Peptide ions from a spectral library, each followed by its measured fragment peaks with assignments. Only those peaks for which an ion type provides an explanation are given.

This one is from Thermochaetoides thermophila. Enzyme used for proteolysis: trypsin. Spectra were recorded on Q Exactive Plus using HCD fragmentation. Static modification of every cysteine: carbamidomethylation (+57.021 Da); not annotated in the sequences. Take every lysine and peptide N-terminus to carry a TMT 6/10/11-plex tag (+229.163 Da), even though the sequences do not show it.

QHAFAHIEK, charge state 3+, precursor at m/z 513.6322
110.0710   74 <imm. H>
230.1695   51 <cleaved tag>
248.1468   16 <b2 2+>
283.6652   23 <b3 2+>
357.1988   14 <b4 2+>
376.2745   39 <y1>
378.2329   21 <y4 2+>
392.7176   17 <b5 2+>
461.2474   21 <b6 2+>
495.2868   23 <b2>
505.3174   100 <y2>
566.3234   35 <b3>
618.4011   89 <y3>
713.3921   47 <b4>
755.4609   19 <y4>
784.4296   85 <b5>
P(correct): 99%